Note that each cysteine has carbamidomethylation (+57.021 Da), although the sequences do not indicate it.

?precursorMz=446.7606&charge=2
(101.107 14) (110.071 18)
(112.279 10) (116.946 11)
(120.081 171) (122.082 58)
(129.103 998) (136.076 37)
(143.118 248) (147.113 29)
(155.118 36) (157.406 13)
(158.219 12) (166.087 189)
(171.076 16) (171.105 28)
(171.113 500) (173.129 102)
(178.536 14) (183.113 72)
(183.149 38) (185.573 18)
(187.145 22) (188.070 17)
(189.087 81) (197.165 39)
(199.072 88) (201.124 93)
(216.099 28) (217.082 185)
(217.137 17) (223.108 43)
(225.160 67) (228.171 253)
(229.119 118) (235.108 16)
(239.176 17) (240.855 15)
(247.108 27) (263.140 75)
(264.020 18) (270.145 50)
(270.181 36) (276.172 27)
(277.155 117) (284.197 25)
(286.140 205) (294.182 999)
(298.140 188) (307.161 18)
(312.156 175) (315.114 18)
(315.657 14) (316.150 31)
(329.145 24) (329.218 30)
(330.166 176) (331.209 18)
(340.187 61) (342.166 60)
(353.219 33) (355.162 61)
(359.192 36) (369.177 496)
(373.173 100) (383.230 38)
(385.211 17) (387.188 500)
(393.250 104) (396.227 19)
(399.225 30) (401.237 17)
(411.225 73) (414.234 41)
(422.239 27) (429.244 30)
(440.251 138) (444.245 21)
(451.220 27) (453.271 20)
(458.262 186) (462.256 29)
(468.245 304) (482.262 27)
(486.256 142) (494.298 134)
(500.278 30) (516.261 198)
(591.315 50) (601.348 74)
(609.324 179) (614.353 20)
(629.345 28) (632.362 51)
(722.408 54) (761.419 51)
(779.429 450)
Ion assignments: 166.087 -> y1 +F | 294.182 -> y2 +K | 393.250 -> y3 +V | 494.298 -> y4 +T | 609.324 -> y5 +D | 722.408 -> y6 +L | 779.429 -> y7 +G | 171.113 -> b2 +IG | 284.197 -> b3 +L | 399.225 -> b4 +D | 276.172 -> y2-H2O | 277.155 -> y2-NH3 | 591.315 -> y5-H2O | 761.419 -> y7-H2O | 482.262 -> b5-H2O | 143.118 -> a2 | 286.140 -> int(GLD) | 298.140 -> int(DTV-H2O) | 312.156 -> int(LDT-H2O) | 316.150 -> int(DTV) | 329.218 -> int(TVK) | 330.166 -> int(LDT) | 387.188 -> int(GLDT) | 444.245 -> int(DTVK) | 101.107 -> imm(K) | 120.081 -> imm(F)
What it could be:
  IGLDTVKF - 99%
Elemental formula: C42H69N9O12 | Monoisotopic mass: 891.5066 Da | Precursor error: +0.1 ppm | Explained intensity: 47% | Bonds covered: 7 of 7 | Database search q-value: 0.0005 | Protein match: Probable 3-hydroxyacyl-CoA dehydrogenase F54C8.1 (F54C8.1, P34439) | Protein positions: 248-255 | Taxon: Caenorhabditis elegans | Measured neutral mass: 891.507 Da | Order not shown by the fragments: none

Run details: Species of origin: Caenorhabditis elegans. Sample conditions: strain: syp-4::ha(ie29); gfp::cosa-1(meIs8); genotype: HA-tagged SYP-4, GFP-tagged COSA-1; material: meiotic nuclei from germline; time: young adult (48 hours after L1); medium: peptone-enriched nematode growth medium with E. coli OP50; treatment: bait: anti-HA antibody (SYP-4::HA); extract: anti-HA immunoprecipitation, in-gel digestion. The sample was digested using chymotrypsin.